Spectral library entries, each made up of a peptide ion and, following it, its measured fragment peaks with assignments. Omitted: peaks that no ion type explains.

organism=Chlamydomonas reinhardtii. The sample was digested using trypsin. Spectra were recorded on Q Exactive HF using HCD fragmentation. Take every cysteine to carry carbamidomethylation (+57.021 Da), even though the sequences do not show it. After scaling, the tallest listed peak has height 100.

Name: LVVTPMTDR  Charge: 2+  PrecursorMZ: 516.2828
    (104.053 3) <immonium M>
    (171.149 4) <int(VV-CO)>
    (173.129 12) <int(VT-CO)>
    (175.119 37) <y1>
    (185.165 100) <a2>
    (199.144 4) <int(VV)>
    (201.106 3) <int(PM-CO)>
    (201.124 17) <int(VT)>
    (213.160 73) <b2>
    (229.099 3) <int(PM)>
    (300.192 3) <int(VVT)>
    (310.147 28) <y5(2+)>
    (312.227 6) <b3>
    (330.147 4) <int(TPM)>
    (360.672 4) <y6(2+)>
    (374.167 3) <y3-NH3>
    (391.193 5) <y3>
    (401.201 3) <y7-H2O(2+)>
    (445.175 2) <int(PMTD)>
    (522.232 8) <y4>
    (602.260 7) <y5-NH3>
    (619.287 61) <y5>
    (720.336 28) <y6>
    (801.389 4) <y7-H2O>
    (819.403 69) <y7>
    (918.475 6) <y8>
Probability correct: 99%

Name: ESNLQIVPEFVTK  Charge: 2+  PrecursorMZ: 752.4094
    (101.071 7) <immonium Q>
    (102.055 10) <a1>
    (120.081 9) <immonium F>
    (129.102 6) <y1-H2O>
    (147.112 11) <y1>
    (199.071 15) <b2-H2O>
    (217.082 9) <b2>
    (248.160 19) <y2>
    (313.114 61) <b3-H2O>
    (331.125 38) <b3>
    (347.229 12) <y3>
    (356.194 7) <int(NLQ)>
    (374.171 31) <int(PEF)>
    (416.213 9) <a4>
    (426.198 30) <b4-H2O>
    (443.224 6) <int(SNLQ)>
    (444.208 11) <b4>
    (473.239 23) <int(VPEF)>
    (494.298 22) <y4>
    (554.252 7) <b5-H2O>
    (574.285 8) <int(PEFVT)>
    (667.343 6) <b6-H2O>
    (720.393 100) <y6>
    (819.461 42) <y7>
    (932.544 29) <y8>
    (1043.585 16) <y9-NH3>
    (1060.600 11) <y9>
Probability correct: 99%

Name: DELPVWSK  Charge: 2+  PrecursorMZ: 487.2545
    (102.055 5) <immonium E>
    (129.102 8) <y1-H2O>
    (130.086 4) <y1-NH3>
    (147.113 11) <y1>
    (159.092 18) <immonium W>
    (169.134 13) <int(PV-CO)>
    (197.128 25) <int(PV)>
    (211.144 3) <int(LP)>
    (216.135 4) <y2-H2O>
    (217.082 93) <a2>
    (227.066 2) <b2-H2O>
    (234.145 16) <y2>
    (245.077 100) <b2>
    (274.119 2) <int(WS)>
    (308.676 12) <y5(2+)>
    (310.212 4) <int(LPV)>
    (358.163 2) <b3>
    (365.214 1) <y6(2+)>
    (383.207 16) <int(PVW)>
    (402.212 3) <y3-H2O>
    (403.199 2) <y3-NH3>
    (420.224 46) <y3>
    (470.240 9) <int(PVWS)>
    (496.292 2) <int(LPVW)>
    (519.293 7) <y4>
    (598.335 4) <y5-H2O>
    (616.345 56) <y5>
    (729.429 11) <y6>
Probability correct: 99%

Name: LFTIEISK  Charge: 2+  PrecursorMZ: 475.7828
    (120.081 100) <immonium F>
    (129.102 10) <y1-H2O>
    (130.086 5) <y1-NH3>
    (147.113 9) <y1>
    (216.135 5) <y2-H2O>
    (233.165 64) <a2>
    (234.144 23) <y2>
    (261.159 12) <b2>
    (344.180 23) <int(TIE)>
    (347.229 16) <y3>
    (410.234 4) <y7-H2O(2+)>
    (458.262 8) <y4-H2O>
    (491.247 4) <int(FTIE)>
    (589.356 8) <y5>
    (690.402 34) <y6>
    (819.456 6) <y7-H2O>
    (837.469 10) <y7>
Probability correct: 99%